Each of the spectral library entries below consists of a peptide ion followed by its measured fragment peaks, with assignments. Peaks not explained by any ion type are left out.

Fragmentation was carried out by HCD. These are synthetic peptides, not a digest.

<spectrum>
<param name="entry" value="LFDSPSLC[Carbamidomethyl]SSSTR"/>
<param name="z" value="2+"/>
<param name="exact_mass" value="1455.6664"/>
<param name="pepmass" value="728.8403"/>
<mz>120.081 175.119 203.066 233.165 261.160 263.103 276.168 332.124 350.135 363.199 376.187 435.224 445.208 450.231 463.219 488.729 497.735 532.243 537.263 541.251 542.262 560.272 589.759 598.765 629.294 647.303 663.293 672.298 697.293 719.835 732.397 742.376 760.388 810.377 897.409 920.415 976.456 994.462 1081.494 1178.510 1196.521 1343.588</mz>
<intensity>9 2 7 50 35 3 1 1 6 4 29 6 6 4 29 1 40 4 13 20 1 3 6 5 2 3 3 11 28 26 1 3 4 8 14 2 2 100 29 3 63 3</intensity>
<ann>"immonium F" "y1" "internal-DS" "a2" "b2" "internal-FD" "y2" "internal-FDS-H2O" "internal-FDS" "y3" "b3" "a4" "b4-H2O" "y4" "b4" "y9-H2O++" "y9++" "y10-H2O++" "y5" "y10++" "b5-H2O" "b5" "y11-H2O++" "y11++" "b6-H2O" "b6" "y12-H2O++" "y12++" "y6" "p-H2O++" "a7" "b7-H2O" "b7" "y7" "y8" "b8" "y9-H2O" "y9" "y10" "y11-H2O" "y11" "y12"</ann>
</spectrum>
Confidence: confident, 99%

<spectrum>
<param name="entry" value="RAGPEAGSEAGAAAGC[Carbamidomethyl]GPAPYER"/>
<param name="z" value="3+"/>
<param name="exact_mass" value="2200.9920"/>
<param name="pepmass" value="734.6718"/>
<mz>133.043 175.119 226.118 463.717 492.230 511.261 527.748 564.275 582.294 639.314 708.346 726.353 732.363 789.390 855.393 949.422 983.455 1006.443 1054.488 1077.480 1125.520 1148.519 1253.595</mz>
<intensity>17 15 14 22 44 20 17 63 16 21 15 21 66 65 31 29 44 100 35 37 18 20 16</intensity>
<ann>"immonium C(cam)" "y1" "internal-AGP" "b10++" "b11++" "b5" "b12++" "y4" "b6" "b7" "b8-H2O" "b8" "y6" "y7" "b9" "y8" "b11" "y9" "b12" "y10" "b13" "y11" "b15"</ann>
</spectrum>
Confidence: confident, 99%